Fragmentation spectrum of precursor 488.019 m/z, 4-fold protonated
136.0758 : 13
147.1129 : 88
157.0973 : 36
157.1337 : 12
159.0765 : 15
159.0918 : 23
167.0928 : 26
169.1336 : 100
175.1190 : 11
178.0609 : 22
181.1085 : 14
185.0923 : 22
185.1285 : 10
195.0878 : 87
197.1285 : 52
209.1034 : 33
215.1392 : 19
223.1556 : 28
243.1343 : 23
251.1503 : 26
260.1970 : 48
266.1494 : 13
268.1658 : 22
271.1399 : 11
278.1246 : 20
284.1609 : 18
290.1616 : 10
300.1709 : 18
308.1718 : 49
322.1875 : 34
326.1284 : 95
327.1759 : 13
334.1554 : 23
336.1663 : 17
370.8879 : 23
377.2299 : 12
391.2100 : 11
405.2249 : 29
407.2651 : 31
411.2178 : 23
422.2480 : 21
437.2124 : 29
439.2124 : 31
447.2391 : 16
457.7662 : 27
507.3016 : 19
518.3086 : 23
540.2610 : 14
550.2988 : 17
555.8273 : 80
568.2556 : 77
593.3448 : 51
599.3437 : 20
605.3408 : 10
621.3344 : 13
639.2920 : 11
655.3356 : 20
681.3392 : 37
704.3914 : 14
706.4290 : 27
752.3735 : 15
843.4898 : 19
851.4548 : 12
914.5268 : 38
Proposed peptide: MGHIELASPVAHIWFLK 0.99
Mods: none; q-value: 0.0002; Protein match: DNA-directed RNA polymerase subunit beta' (rpoC, A0A191W0Z3); Taxon: Vibrio anguillarum
Annotation:
  147.1129 y1
  260.1970 y2
  407.2651 y3
  593.3448 y4
  706.4290 y5
  843.4898 y6
  422.2480 y6(2+)
  914.5268 y7
  457.7662 y7(2+)
  507.3016 y8(2+)
  555.8273 y9(2+)
  370.8879 y9(3+)
  599.3437 y10(2+)
  326.1284 b3
  439.2124 b4
  568.2556 b5
  681.3392 b6
  752.3735 b7
  411.2178 a4
  540.2610 a5
  157.0973 internal SP-CO
  157.1337 internal LA-CO
  159.0765 internal AS
  167.0928 internal GH-CO
  169.1336 internal PV-CO
  181.1085 internal AH-CO
  185.0923 internal SP
  185.1285 internal LA
  195.0878 internal GH
  197.1285 internal PV
  209.1034 internal AH
  215.1392 internal IE-CO
  223.1556 internal HI-CO
  243.1343 internal IE
  251.1503 internal HI
  266.1494 internal SPV-H2O
  268.1658 internal PVA
  284.1609 internal SPV
  300.1709 internal IW
  308.1718 internal GHI
  322.1875 internal AHI
  334.1554 internal WF
  405.2249 internal PVAH
  437.2124 internal GHIE
  447.2391 internal IWF
  518.3086 internal PVAHI
  704.3914 internal PVAHIW
  159.0918 imm(W)

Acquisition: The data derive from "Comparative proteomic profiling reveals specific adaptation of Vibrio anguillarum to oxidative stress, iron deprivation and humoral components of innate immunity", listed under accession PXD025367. The sample under study is from Vibrio anguillarum. Cultures in LB with 2% salt (LBs20) at 25°C harvested at several OD600 values or grown in M9va with salmon serum; pellet and secretome separated, bead homogenization, TCA precipitation, trypsin digestion, nanoLC-MS/MS on Ultimate 3000 with Q Exactive. Peptides were produced with trypsin as the protease. Instrument: Q Exactive; fragmentation: HCD.